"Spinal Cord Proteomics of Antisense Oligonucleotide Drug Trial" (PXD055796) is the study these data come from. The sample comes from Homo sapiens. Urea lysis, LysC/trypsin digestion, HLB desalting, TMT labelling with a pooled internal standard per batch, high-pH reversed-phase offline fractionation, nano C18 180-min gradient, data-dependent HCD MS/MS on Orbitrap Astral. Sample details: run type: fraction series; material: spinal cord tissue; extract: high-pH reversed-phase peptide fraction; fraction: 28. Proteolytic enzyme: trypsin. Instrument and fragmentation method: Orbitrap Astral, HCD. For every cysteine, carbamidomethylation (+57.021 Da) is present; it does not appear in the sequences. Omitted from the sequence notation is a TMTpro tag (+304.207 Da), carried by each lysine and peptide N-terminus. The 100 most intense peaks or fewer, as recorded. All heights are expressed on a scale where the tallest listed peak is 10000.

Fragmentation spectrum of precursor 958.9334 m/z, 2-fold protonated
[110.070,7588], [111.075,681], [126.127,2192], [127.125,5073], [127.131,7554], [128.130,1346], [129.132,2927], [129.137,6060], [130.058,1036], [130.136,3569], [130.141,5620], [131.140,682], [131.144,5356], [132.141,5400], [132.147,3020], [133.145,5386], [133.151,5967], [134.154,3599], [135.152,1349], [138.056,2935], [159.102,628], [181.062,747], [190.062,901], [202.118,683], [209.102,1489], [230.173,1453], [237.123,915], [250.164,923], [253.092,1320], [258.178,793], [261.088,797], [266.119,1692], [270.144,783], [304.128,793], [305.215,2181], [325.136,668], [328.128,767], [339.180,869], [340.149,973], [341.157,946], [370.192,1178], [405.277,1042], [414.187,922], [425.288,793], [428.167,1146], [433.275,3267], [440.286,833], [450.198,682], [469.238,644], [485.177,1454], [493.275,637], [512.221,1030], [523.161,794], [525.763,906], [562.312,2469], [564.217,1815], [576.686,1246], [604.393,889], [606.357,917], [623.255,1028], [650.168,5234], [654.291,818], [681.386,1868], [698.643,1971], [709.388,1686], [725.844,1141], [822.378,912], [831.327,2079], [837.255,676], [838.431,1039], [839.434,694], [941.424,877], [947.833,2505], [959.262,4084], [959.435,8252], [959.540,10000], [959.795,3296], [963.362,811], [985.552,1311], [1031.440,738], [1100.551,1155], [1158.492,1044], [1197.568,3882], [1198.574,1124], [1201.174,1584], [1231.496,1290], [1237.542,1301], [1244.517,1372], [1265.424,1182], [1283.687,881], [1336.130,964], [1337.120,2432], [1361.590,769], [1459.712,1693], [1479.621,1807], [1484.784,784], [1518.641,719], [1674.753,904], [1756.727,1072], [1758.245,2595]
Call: QEFEVMEDHAGTYG
Confidence in the match: speculative
Other candidates: none close
Measured neutral mass: 1915.852 Da
Peak labels: 110.07 immonium H, 127.13 tag reporter, 129.14 tag reporter, 133.15 tag reporter, 130.14 tag reporter, 132.14 tag reporter, 133.15 tag reporter, 131.14 tag reporter, 127.13 tag reporter, 1197.57 b7, 134.15 tag reporter, 130.14 tag reporter, 433.28 b1, 132.15 tag reporter, 129.13 tag reporter, 562.31 b2, 126.13 tag reporter, 305.22 cleaved tag, 831.33 y8-H2O, 681.39 a3, 709.39 b3, 135.15 tag reporter, 128.13 tag reporter, 1198.57 b7 13C, 405.28 a1, 838.43 b4, 340.15 y3, 839.43 b4 13C, 450.20 y5-H2O, 131.14 tag reporter, 111.08 immonium H 13C